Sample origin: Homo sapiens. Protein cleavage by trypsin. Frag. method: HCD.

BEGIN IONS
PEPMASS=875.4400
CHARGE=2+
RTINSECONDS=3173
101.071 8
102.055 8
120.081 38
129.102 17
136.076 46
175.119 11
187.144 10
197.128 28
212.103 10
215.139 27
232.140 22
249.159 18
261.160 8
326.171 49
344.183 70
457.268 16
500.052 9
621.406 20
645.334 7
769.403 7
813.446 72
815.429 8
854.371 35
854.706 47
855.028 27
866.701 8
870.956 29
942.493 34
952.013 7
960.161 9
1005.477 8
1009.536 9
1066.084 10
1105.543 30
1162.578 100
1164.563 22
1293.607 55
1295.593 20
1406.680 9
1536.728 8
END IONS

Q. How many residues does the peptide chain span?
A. Length: 15 residues.

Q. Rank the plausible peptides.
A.
1. ITELMGYEPEELLGR (prob. 0.99)

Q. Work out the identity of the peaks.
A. 102.055 imm(E), 136.076 imm(Y), 175.119 y1, 187.144 a2, 197.128 b2-H2O, 215.139 b2, 232.140 y2, 326.171 b3-H2O, 344.183 b3, 457.268 b4, 645.334 b6, 813.446 y7, 942.493 y8, 1105.543 y9, 1162.578 y10, 1293.607 y11, 1406.680 y12

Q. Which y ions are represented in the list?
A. y1, y2, y7, y8, y9, y10, y11 and y12.

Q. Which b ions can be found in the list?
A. b2, b3, b4 and b6.

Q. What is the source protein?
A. Hypoxia-inducible factor 1-alpha (HIF1A, Q16665), residues 259 to 273.